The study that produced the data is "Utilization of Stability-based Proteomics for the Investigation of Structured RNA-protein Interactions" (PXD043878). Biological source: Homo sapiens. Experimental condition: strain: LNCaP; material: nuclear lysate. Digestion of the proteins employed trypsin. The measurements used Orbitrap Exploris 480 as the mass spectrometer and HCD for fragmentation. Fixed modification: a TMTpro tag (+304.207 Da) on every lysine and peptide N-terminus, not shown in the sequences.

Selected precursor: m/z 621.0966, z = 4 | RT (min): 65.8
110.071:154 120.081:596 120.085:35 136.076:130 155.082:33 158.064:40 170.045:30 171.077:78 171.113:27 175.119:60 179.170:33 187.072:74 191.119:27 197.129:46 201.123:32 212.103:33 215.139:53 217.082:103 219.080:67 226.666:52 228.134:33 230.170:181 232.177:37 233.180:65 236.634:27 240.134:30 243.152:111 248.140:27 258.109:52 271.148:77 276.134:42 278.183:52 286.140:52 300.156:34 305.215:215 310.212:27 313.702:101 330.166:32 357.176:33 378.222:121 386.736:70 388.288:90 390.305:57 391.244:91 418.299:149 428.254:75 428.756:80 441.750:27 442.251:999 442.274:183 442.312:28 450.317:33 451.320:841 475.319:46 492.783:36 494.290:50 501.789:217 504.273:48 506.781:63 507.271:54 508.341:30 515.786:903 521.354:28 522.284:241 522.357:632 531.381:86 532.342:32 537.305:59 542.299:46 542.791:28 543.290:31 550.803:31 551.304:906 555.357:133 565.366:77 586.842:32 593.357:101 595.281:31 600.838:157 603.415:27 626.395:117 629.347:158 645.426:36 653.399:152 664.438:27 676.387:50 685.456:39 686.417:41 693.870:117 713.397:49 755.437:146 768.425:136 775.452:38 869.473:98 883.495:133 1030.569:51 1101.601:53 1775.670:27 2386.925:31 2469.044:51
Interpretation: HLAEQFAVGEIITDMAK
Reliability: high
Runners-up: none
Modifications: only the fixed ones
Chemical formula: C99[13C]14H183N23[15N]4O32S
Protein match: Serine/threonine-protein kinase VRK1 (VRK1, Q99986)
Protein's organism: Homo sapiens
Neutral mass: 2480.357 Da
Residues whose order the peaks leave open: none
Identified fragments:
451.320 → y1
522.357 → y2
653.399 → y3
768.425 → y4
869.473 → y5
442.274 → b1
555.357 → b2
278.183 → b2^2
626.395 → b3
313.702 → b3^2
755.437 → b4
378.222 → b4^2
883.495 → b5
442.251 → b5^2
1030.569 → b6
515.786 → b6^2
1101.601 → b7
551.304 → b7^2
600.838 → b8^2
629.347 → b9^2
693.870 → b10^2
506.781 → b6-18^2
507.271 → b6-17^2
542.299 → b7-18^2
542.791 → b7-17^2
171.113 → internal AV
187.072 → internal GE
197.129 → internal IT-18
215.139 → internal IT
217.082 → internal TD
228.134 → internal AVG
248.140 → internal QF-28
258.109 → internal EQ
276.134 → internal QF
286.140 → internal VGE
300.156 → internal GEI
330.166 → internal ITD
357.176 → internal AVGE
110.071 → imm. H
120.081 → imm. F
305.215 → whole tag
543.290 → b7-17^2 M+1